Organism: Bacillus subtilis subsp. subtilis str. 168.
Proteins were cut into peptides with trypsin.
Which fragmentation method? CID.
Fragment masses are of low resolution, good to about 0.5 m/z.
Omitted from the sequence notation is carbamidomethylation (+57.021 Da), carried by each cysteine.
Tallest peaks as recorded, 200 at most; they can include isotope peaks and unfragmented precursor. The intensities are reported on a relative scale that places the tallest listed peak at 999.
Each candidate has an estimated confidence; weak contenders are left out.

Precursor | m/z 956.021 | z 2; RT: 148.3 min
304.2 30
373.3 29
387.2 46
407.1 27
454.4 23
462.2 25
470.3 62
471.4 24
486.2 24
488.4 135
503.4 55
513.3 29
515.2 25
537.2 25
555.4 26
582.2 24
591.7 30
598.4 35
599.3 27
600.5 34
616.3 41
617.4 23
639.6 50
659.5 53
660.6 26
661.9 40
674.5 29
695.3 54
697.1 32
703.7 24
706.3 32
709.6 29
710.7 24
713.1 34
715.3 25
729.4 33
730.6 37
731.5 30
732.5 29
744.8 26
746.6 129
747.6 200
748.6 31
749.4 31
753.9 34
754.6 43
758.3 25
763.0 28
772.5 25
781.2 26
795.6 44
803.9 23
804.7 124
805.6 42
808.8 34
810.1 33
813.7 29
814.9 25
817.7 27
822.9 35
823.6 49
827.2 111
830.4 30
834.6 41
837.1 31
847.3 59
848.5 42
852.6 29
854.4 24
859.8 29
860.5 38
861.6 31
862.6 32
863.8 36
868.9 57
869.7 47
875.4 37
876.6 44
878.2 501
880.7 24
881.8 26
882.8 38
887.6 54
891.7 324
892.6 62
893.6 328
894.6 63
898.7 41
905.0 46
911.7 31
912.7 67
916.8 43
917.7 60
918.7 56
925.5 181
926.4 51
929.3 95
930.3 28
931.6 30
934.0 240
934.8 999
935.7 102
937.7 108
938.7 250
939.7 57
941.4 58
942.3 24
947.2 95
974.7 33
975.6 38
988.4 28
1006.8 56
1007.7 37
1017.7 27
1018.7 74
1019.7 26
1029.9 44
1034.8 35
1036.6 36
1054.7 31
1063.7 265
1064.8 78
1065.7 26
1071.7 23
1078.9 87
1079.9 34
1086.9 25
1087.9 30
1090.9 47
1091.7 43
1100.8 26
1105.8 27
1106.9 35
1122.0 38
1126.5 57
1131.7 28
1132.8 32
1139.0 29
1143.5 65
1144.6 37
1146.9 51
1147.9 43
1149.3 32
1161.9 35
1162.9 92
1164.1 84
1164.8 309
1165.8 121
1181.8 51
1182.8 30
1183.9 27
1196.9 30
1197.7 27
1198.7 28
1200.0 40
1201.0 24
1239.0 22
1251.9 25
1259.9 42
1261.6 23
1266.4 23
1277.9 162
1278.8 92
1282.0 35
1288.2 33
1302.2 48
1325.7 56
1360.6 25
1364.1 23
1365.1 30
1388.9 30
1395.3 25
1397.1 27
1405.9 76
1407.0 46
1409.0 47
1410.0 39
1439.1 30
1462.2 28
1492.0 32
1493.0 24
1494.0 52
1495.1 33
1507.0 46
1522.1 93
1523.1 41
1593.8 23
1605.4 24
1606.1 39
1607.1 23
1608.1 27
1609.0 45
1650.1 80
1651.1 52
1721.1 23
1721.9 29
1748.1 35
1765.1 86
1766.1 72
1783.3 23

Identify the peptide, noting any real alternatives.
[Carbamyl]-IFTTQLTGIFSRIQDK (strong, 90%)

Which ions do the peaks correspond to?
373.3: y3-NH3, 488.4: b4-H2O, 503.4: y4, 659.5: y5, 660.6: y5 isotope, 730.6: b6-NH3, 746.6: y6, 747.6: b6, 748.6: b6 isotope, 804.7: y14^2, 876.6: y7-NH3, 878.2: y15^2, 887.6: b8-H2O, 893.6: y7, 894.6: y7 isotope, 947.2: prec-H2O^2, 1006.8: y8, 1007.7: y8 isotope, 1018.7: b9, 1019.7: b9 isotope, 1063.7: y9, 1064.8: y9 isotope, 1164.8: y10, 1165.8: b10, 1259.9: y11-H2O, 1277.9: y11, 1278.8: y11 isotope, 1388.9: y12-NH3, 1405.9: y12, 1407.0: y12 isotope, 1409.0: b12, 1410.0: b12 isotope, 1507.0: y13, 1522.1: b13, 1523.1: b13 isotope, 1608.1: y14, 1650.1: b14, 1651.1: b14 isotope, 1765.1: b15, 1766.1: b15 isotope

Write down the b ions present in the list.
b6, b9, b10, b12, b13, b14 and b15.

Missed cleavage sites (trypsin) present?
Missed cleavage count: 1; located after R12.